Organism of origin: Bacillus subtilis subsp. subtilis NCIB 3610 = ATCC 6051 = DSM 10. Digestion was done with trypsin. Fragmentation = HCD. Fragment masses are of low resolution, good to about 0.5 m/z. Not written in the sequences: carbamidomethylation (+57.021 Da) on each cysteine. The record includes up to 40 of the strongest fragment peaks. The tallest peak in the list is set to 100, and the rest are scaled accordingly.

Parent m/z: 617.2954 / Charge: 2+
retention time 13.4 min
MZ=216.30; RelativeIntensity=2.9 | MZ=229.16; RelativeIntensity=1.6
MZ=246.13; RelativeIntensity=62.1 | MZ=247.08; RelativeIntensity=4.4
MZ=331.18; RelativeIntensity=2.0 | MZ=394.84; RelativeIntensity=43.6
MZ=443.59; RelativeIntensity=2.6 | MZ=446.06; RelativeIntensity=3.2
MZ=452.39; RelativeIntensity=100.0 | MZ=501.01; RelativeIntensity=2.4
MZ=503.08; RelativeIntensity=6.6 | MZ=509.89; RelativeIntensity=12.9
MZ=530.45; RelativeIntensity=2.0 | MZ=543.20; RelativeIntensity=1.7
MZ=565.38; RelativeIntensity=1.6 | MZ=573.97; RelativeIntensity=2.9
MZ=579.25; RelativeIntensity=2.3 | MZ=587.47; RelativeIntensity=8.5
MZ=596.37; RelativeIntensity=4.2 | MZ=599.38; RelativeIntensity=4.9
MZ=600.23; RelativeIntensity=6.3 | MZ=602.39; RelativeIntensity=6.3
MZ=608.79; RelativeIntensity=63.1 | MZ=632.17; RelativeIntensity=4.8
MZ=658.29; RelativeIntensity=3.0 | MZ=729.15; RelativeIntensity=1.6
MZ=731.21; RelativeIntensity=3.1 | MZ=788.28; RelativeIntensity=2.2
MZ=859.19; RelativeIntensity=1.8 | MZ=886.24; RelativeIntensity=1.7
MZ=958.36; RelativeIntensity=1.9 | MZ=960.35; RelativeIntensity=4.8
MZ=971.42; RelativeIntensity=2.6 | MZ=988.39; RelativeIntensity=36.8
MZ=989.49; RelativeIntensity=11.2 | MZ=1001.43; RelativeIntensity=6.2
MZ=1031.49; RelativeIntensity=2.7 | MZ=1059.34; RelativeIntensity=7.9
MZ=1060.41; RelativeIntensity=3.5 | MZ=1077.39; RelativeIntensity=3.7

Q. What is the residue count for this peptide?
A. Residues: 10.

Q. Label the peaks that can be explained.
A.
mz,ion
246.13,y2
503.08,y4
632.17,y5
788.28,y6
394.84,y6(2+)
452.39,y7(2+)
509.89,y8(2+)
446.06,b4
602.39,b5
731.21,b6
859.19,b7
988.39,b8
1059.34,b9
1001.43,y8-NH3
971.42,b8-NH3
960.35,a8
989.49,b8 isotope
1060.41,b9 isotope

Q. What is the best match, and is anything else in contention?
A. SKDDREQEAR
Probability: 99%